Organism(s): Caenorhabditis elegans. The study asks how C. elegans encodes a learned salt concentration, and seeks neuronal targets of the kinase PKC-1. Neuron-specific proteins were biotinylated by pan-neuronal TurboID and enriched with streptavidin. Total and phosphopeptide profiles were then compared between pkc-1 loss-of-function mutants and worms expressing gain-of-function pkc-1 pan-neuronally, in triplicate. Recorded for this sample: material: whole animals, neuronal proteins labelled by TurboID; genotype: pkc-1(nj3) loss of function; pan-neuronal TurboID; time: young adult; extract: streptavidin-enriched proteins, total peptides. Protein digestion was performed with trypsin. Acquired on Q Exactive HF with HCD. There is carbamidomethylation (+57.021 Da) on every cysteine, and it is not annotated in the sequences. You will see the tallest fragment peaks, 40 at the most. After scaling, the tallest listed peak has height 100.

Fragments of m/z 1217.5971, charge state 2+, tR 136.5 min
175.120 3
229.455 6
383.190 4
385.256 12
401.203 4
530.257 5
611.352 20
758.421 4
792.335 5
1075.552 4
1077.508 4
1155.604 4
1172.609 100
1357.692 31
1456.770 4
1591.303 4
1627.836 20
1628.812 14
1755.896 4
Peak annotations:
m/z 175.12: y1 +R
m/z 385.26: y3 +PL
m/z 611.35: y5 +PE
m/z 758.42: y6 +F
m/z 1075.55: y9 +PYG
m/z 1172.61: y10 +P
m/z 1357.69: y12 +GQ
m/z 1456.77: y13 +V
m/z 1627.84: y15 +GN
m/z 1755.90: y16 +Q
m/z 401.20: b4
m/z 1077.51: b10
m/z 1155.60: y10-NH3
m/z 383.19: b4-H2O
m/z 530.26: b5-H2O
Interpretation: SVVDFMQGNVGQPPYGFPEPLR
Confidence: confident
Modified residues: none
Elemental formula: C111H164N28O32S
Calculated monoisotopic mass: 2433.1787 Da
Error: +0.4 ppm
Matched intensity: 89%
Bonds covered: 11 of 21
Protein match: Pyruvate carboxylase 1 (pyc-1, O17732)
Location: 939-960
Precursor neutral mass: 2433.180 Da